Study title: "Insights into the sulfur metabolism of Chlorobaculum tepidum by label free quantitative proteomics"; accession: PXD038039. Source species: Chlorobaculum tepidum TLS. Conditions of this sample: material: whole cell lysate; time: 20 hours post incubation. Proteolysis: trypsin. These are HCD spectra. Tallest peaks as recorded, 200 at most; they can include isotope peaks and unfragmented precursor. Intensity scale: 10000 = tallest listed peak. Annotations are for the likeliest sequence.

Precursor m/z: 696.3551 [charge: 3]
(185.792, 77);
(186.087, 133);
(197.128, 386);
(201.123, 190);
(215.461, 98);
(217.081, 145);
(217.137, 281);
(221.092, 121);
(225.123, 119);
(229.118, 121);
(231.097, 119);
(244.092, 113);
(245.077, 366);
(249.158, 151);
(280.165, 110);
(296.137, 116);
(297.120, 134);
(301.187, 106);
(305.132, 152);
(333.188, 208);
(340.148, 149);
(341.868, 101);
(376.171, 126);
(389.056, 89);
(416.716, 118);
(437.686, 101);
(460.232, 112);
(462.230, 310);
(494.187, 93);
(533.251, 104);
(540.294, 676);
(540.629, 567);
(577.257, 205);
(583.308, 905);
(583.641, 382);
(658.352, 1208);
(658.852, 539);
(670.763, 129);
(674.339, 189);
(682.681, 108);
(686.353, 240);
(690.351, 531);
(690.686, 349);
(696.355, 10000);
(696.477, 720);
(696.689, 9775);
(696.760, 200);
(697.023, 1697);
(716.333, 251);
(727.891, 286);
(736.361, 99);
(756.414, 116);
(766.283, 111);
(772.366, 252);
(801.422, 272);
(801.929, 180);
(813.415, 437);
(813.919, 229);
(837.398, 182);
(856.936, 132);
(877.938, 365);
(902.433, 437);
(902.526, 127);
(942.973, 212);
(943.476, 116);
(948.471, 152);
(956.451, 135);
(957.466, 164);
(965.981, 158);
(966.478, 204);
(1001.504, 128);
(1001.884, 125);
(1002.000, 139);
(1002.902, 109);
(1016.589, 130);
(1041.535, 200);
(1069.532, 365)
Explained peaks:
y3	333.19
y4	462.23
y5	577.26
y7^2+	416.72
y8^2+	460.23
y12^2+	658.35
y15^3+	583.31
b2	225.12
b3	340.15
b6	772.37
b8	956.45
b9	1069.53
b14^2+	813.42
b15^2+	877.94
y6-NH3	716.33
y8-NH3	902.43
y9-NH3	1001.50
y13-NH3^2+	727.89
y14-NH3^2+	801.42
a2	197.13
a9	1041.54
prec-H2O^3+	690.35
prec^3+	696.36
internal-SL	201.12
internal-DE-CO	217.08
internal-ID	229.12
internal-DE	245.08
y15^3+ iso1	583.64
y12^2+ iso1	658.85
prec-H2O^3+ iso1	690.69
prec^3+ iso1	696.69
prec^3+ iso2	697.02
y14-NH3^2+ iso1	801.93
b14^2+ iso1	813.92
Proposed peptide: [Gln->pyro-Glu]-QIDEFRPSLVSVRDEASR
Certainty: 99%
Monoisotopic mass: 2086.0443 Da
Explained intensity: 81%
Backbone bonds with an ion: 10 of 17
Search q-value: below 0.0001
From protein: 1-deoxy-D-xylulose 5-phosphate reductoisomerase (dxr, Q8KG43)
Taxon: Chlorobaculum tepidum
Residues whose order the peaks leave open: Q1-I2, E4-R6, P7-S8, V12-R13, A16-R18